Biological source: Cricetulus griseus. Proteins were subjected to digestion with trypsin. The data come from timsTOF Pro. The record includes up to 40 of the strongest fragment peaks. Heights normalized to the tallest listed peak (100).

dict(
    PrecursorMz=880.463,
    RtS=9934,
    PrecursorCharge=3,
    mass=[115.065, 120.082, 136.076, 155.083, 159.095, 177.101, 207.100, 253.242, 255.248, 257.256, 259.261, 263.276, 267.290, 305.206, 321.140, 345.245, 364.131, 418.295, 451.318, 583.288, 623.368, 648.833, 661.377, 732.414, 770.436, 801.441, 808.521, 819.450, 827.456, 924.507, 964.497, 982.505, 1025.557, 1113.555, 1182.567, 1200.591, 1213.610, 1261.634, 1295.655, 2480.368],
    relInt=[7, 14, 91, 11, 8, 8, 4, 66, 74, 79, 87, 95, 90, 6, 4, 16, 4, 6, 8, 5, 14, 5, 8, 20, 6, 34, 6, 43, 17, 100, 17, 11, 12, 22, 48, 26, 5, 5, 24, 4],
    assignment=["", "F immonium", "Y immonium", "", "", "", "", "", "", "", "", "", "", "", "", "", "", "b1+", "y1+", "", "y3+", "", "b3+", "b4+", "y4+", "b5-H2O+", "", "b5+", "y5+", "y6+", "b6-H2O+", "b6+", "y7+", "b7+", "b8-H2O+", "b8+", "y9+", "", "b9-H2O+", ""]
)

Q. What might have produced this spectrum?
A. [+304.2071]-INEASYMSILGMTPGFGDK[+304.2071] (confidence 0.99)